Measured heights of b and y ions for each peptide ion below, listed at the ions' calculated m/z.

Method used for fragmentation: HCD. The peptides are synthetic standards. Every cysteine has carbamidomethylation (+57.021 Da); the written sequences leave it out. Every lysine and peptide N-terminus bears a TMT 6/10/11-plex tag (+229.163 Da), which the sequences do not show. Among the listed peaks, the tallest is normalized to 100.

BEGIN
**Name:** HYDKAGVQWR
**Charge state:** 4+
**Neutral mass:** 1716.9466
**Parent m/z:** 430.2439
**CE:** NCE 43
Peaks
m/z 175.119: 50 = y(1)
m/z 184.118: 17 = b(1) 2+
m/z 265.650: 4 = b(2) 2+
m/z 323.163: 63 = b(3) 2+
m/z 334.864: 12 = b(4) 3+
m/z 358.543: 4 = b(5) 3+
m/z 361.198: 20 = y(2)
m/z 367.229: 100 = b(1)
m/z 377.550: 2 = b(6) 3+
m/z 489.257: 22 = y(3)
m/z 501.792: 13 = b(4) 2+
m/z 530.292: 6 = b(2)
m/z 537.325: 14 = y(7) 2+
m/z 565.822: 12 = b(6) 2+
m/z 588.325: 7 = y(4)
m/z 594.838: 3 = y(8) 2+
m/z 645.347: 25 = y(5)
m/z 716.384: 7 = y(6)
END

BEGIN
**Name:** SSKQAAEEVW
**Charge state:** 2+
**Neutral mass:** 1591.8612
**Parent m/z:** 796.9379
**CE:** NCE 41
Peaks
m/z 205.097: 22 = y(1)
m/z 304.166: 6 = y(2)
m/z 317.202: 15 = b(1)
m/z 404.234: 10 = b(2)
m/z 480.798: 64 = b(5) 2+
m/z 516.316: 63 = b(6) 2+
m/z 580.837: 100 = b(7) 2+
m/z 645.359: 50 = b(8) 2+
m/z 694.893: 3 = b(9) 2+
m/z 761.492: 8 = b(3)
m/z 889.551: 10 = b(4)
m/z 960.588: 9 = b(5)
m/z 1031.625: 7 = b(6)
m/z 1160.668: 9 = b(7)
m/z 1289.710: 4 = b(8)
END

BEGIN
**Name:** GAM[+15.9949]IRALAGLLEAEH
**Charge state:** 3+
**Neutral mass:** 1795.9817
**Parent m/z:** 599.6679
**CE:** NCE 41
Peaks
m/z 156.077: 100 = y(1)
m/z 285.119: 7 = y(2)
m/z 287.192: 2 = b(1)
m/z 356.156: 5 = y(3)
m/z 358.229: 3 = b(2)
m/z 387.728: 1 = b(5) 2+
m/z 485.199: 2 = y(4)
m/z 505.264: 2 = b(3)
m/z 543.818: 7 = b(9) 2+
m/z 600.360: 15 = b(10) 2+
m/z 656.902: 6 = b(11) 2+
m/z 721.424: 9 = b(12) 2+
m/z 756.942: 2 = b(13) 2+
END

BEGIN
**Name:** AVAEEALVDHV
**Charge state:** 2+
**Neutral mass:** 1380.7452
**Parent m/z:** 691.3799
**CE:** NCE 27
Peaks
m/z 255.145: 77 = y(2)
m/z 301.207: 11 = b(1)
m/z 370.172: 55 = y(3)
m/z 400.276: 7 = b(2)
m/z 469.241: 17 = y(4)
m/z 582.325: 5 = y(5)
m/z 600.355: 8 = b(4)
m/z 632.840: 100 = b(10) 2+
m/z 653.362: 10 = y(6)
m/z 729.398: 20 = b(5)
m/z 800.435: 28 = b(6)
m/z 913.519: 34 = b(7)
m/z 1012.588: 37 = b(8)
m/z 1127.615: 68 = b(9)
END

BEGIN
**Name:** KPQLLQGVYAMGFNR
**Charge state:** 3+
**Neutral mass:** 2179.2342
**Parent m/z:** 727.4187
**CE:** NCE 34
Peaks
m/z 175.119: 35 = y(1)
m/z 289.162: 2 = y(2)
m/z 294.218: 31 = b(1) 2+
m/z 406.773: 50 = b(3) 2+
m/z 436.230: 2 = y(3)
m/z 463.315: 100 = b(4) 2+
m/z 493.252: 15 = y(4)
m/z 519.857: 87 = b(5) 2+
m/z 583.887: 73 = b(6) 2+
m/z 587.428: 43 = b(1)
m/z 612.397: 75 = b(7) 2+
m/z 624.292: 15 = y(5)
m/z 661.932: 49 = b(8) 2+
m/z 695.329: 24 = y(6)
m/z 743.463: 28 = b(9) 2+
m/z 778.982: 21 = b(10) 2+
m/z 797.414: 4 = y(14) 2+
m/z 812.539: 3 = b(3)
m/z 844.502: 4 = b(11) 2+
m/z 858.393: 37 = y(7)
m/z 873.013: 7 = b(12) 2+
m/z 925.624: 4 = b(4)
m/z 957.461: 10 = y(8)
m/z 1003.569: 7 = b(14) 2+
m/z 1014.483: 32 = y(9)
m/z 1038.708: 7 = b(5)
m/z 1142.541: 21 = y(10)
m/z 1255.625: 9 = y(11)
m/z 1368.709: 3 = y(12)
m/z 1593.821: 4 = y(14)
END

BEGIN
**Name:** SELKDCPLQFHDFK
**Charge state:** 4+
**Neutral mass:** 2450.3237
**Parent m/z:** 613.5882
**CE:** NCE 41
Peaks
m/z 317.202: 4 = b(1)
m/z 376.276: 26 = y(1)
m/z 388.219: 17 = y(4) 2+
m/z 446.245: 17 = b(2)
m/z 458.797: 29 = b(4) 2+
m/z 461.753: 2 = y(5) 2+
m/z 516.310: 100 = b(5) 2+
m/z 523.344: 69 = y(2)
m/z 559.329: 5 = b(3)
m/z 582.324: 27 = y(7) 2+
m/z 596.326: 93 = b(6) 2+
m/z 605.327: 2 = b(11) 3+
m/z 630.851: 3 = y(8) 2+
m/z 638.371: 60 = y(3)
m/z 643.670: 2 = b(12) 3+
m/z 644.852: 17 = b(7) 2+
m/z 701.394: 37 = b(8) 2+
m/z 765.424: 30 = b(9) 2+
m/z 775.430: 20 = y(4)
m/z 838.958: 3 = b(10) 2+
m/z 922.498: 9 = y(5)
m/z 1031.614: 3 = b(5)
m/z 1050.557: 2 = y(6)
m/z 1163.641: 1 = y(7)
m/z 1191.644: 1 = b(6)
m/z 1260.694: 1 = y(8)
END